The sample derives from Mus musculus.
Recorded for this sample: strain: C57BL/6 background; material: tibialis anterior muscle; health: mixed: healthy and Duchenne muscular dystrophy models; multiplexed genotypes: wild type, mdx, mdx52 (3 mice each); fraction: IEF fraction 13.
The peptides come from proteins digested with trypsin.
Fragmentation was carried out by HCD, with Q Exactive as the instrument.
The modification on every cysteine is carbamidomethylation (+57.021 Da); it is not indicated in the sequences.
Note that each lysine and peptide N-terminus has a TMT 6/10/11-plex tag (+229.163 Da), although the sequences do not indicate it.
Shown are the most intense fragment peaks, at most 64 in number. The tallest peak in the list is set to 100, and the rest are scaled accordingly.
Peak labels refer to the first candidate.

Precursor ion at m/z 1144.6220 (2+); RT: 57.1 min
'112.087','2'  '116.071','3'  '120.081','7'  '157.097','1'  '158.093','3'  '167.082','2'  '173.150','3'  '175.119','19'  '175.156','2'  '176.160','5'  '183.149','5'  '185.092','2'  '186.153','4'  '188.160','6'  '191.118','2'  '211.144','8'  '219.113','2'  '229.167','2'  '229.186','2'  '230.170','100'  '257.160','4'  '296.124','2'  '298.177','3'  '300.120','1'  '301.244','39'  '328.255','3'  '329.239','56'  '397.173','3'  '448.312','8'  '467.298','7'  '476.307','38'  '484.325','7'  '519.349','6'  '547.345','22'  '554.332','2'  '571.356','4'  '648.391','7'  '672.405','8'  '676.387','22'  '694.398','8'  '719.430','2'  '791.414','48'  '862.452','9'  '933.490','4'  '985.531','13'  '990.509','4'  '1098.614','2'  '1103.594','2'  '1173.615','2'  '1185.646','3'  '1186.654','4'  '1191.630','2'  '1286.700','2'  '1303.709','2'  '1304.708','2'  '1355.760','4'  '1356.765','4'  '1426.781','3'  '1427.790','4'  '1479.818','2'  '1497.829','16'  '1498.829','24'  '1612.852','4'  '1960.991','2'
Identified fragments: y1 +R at 175.12, y4 +PLV at 484.33, y5 +S at 571.36, y6 +T at 672.41, y9 +PSE at 985.53, y10 +L at 1098.61, y11 +S at 1185.65, y13 +GL at 1355.76, y14 +A at 1426.78, y15 +A at 1497.83, y16 +N[Deamidated] at 1612.85, b1 +V at 329.24, b2 +F at 476.31, b3 +A at 547.35, b4 +E at 676.39, b5 +N[Deamidated] at 791.41, b6 +A at 862.45, b7 +A at 933.49, b8 +G at 990.51, b9 +L at 1103.59, b11 +SL at 1303.71, y1-17 at 158.09, y2-17 at 257.16, y4-17 at 467.30, y5-17 at 554.33, y15-18 at 1479.82, a1 at 301.24, a2 at 448.31, a3 at 519.35, a4 at 648.39, internal-PS-28 at 157.10, internal-PS-18 at 167.08, internal-LP-28 at 183.15, internal-PS at 185.09, internal-FA-28 at 191.12, internal-LP at 211.14, internal-FA at 219.11, internal-SLP at 298.18, immonium R-17 at 112.09, immonium F at 120.08, cleaved tag at 230.17, y11 M+1 at 1186.65, b11 M+1 at 1304.71, y13 M+1 at 1356.77, y14 M+1 at 1427.79, y15 M+1 at 1498.83
Call: VFAEN[Deamidated]AAGLSLPSETSPLVR, almost certain
Elemental formula: C99[13C]4H167N24[15N]O33
Theoretical neutral mass: 2287.2263 Da
Precursor error: +1.4 ppm
Taxon: Mus musculus
Stretches of unproven order: P12-E14, P17-V19